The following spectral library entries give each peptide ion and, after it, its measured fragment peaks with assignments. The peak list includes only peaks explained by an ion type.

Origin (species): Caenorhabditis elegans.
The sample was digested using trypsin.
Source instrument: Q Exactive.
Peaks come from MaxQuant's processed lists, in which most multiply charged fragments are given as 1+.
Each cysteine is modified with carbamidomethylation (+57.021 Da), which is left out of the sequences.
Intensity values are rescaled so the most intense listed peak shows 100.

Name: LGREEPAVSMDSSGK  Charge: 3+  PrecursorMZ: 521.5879
147.11: I = 8 <y1>; 169.10: I = 12 <internal PA>
187.11: I = 81 <y2-NH3>; 204.13: I = 9 <y2>
291.17: I = 10 <y3>; 378.20: I = 16 <y4>
493.23: I = 28 <y5>; 585.30: I = 23 <b5>
624.27: I = 21 <y6>; 682.35: I = 30 <b6>
711.30: I = 75 <y7>; 725.40: I = 39 <a7>
753.39: I = 100 <b7>; 810.37: I = 26 <y8>
824.46: I = 7 <a8>; 852.46: I = 7 <b8>
Probability correct: 99%